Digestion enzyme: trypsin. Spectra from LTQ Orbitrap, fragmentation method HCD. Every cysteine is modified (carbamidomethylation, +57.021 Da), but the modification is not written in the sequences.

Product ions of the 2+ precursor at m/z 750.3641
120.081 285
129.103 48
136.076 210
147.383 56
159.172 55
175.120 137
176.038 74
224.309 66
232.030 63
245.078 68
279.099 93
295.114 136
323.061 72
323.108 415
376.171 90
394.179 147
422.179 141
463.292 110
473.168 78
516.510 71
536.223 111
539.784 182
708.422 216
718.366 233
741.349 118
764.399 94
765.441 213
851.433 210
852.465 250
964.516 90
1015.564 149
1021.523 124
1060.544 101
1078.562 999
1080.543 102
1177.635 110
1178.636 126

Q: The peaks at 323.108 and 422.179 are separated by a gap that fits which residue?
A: Peak-to-peak difference 99.071; matches valine (V), residue mass 99.068.

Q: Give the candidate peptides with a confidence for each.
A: (fo)-M(ox)FVGGLSWDTSKK (probable, 90%)

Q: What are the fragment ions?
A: 120.08 imm F, 129.10 y1-H2O+, 176.04 b1+, 295.11 a2+, 323.11 b2+, 394.18 a3+, 422.18 b3+, 463.29 y4+, 536.22 b5+, 539.78 y10++, 718.37 parent-CH4SO++, 764.40 y6+, 851.43 y7+, 964.52 y8+, 1060.54 y10-H2O+, 1078.56 y10+, 1177.64 y11+, 1178.64 y11+ 13C

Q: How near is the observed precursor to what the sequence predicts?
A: With a calculated m/z of 750.3636, the error comes to +0.7 ppm.